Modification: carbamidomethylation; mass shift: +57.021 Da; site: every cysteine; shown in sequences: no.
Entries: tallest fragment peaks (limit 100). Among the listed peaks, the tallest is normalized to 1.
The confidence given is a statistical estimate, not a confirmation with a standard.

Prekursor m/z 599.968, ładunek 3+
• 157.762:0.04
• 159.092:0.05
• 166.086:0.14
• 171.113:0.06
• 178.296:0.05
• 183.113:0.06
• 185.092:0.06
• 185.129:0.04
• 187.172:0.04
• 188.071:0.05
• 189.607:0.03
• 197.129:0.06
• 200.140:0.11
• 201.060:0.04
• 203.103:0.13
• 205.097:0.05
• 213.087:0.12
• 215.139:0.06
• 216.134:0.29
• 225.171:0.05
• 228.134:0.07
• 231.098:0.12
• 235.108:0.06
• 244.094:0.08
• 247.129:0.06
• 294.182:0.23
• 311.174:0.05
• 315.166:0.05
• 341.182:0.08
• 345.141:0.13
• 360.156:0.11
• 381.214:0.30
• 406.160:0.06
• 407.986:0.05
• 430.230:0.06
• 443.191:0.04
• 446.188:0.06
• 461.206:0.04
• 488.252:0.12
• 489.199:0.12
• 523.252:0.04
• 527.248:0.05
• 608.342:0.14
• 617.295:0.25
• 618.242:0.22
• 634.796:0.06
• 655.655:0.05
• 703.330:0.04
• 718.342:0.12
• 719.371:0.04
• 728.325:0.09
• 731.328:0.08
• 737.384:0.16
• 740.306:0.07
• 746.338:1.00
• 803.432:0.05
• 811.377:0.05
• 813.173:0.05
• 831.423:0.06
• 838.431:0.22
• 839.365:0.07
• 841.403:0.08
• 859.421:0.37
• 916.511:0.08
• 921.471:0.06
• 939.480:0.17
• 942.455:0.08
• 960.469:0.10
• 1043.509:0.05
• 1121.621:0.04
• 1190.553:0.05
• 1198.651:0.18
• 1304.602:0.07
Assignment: KPDFEEITTENISKF
P(correct): 99%
PTMs: none | Elemental formula: C81H124N18O28 | Theoretical neutral mass: 1796.8832 Da | Share of listed intensity explained: 77% | Cleavages seen: 12 of 14 | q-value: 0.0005 | Taxon: Caenorhabditis elegans | Measured neutral mass: 1796.882 Da | Residues whose order the peaks leave open: K1-D3
What each peak is:
y1 166.09
internal PD-CO 185.09
internal IT-H2O 197.13
internal NI-CO 200.14
internal TT 203.10
internal PD 213.09
internal IT 215.14
internal SK 216.13
internal NI 228.13
internal TE 231.10
internal EN 244.09
y2 294.18
internal NIS 315.17
b3 341.18
internal TEN 345.14
internal PDF 360.16
y3 381.21
internal FEE 406.16
internal TTEN 446.19
b4 488.25
internal PDFE 489.20
y5 608.34
b5 617.30
internal PDFEE 618.24
a6 718.34
y6-H2O 719.37
b6-H2O 728.33
internal PDFEEI 731.33
y6 737.38
b6 746.34
a7 831.42
y7 838.43
b7-H2O 841.40
b7 859.42
y8-H2O 921.47
y8 939.48
b8-H2O 942.46
b8 960.47
b9-H2O 1043.51
b10 1190.55
b11 1304.60

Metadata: The sample originates from Caenorhabditis elegans. Recorded for this sample: strain: syp-4::ha(ie29); gfp::cosa-1(meIs8); genotype: HA-tagged SYP-4, GFP-tagged COSA-1; material: meiotic nuclei from germline; time: young adult (48 hours after L1); medium: peptone-enriched nematode growth medium with E. coli OP50; treatment: bait: anti-HA antibody (SYP-4::HA); extract: anti-HA immunoprecipitation, in-gel digestion. Proteins were proteolysed with chymotrypsin.